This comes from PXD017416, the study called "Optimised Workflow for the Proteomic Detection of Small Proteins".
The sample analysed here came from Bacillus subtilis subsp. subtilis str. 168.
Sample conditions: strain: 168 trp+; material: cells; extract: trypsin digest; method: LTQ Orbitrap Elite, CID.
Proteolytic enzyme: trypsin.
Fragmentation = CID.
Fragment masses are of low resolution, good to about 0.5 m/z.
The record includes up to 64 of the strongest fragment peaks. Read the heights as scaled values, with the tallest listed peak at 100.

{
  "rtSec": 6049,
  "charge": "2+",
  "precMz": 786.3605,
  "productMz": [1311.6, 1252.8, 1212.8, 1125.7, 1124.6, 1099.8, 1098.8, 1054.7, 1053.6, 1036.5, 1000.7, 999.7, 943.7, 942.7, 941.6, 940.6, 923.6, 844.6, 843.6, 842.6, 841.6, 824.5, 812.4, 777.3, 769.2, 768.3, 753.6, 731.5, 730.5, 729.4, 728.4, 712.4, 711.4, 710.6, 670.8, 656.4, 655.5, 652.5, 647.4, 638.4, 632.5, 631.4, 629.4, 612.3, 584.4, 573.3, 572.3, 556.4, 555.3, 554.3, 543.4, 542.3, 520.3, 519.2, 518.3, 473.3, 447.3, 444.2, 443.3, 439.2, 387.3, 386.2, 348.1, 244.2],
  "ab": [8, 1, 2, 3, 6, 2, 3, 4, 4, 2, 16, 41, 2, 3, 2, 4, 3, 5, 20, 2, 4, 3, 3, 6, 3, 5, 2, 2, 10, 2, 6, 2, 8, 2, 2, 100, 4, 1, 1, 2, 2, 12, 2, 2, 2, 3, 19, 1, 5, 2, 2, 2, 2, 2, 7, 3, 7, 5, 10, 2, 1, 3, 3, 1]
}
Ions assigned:
812.4	y5
1311.6	y9
656.4	y9²⁺
518.3	b4
519.2	b4+i
Assignment: FIPC(cam)ELC(cam)WYQR
P(correct): 99%
Mods: carbamidomethylation on C4 and carbamidomethylation on C7; Theoretical neutral mass: 1570.7061 Da; Precursor mass error: +0.2 ppm; Share of listed intensity explained: 30%; Cleavages seen: 3 of 10; Protein match: Disulfide bond formation protein C (bdbC, O32217)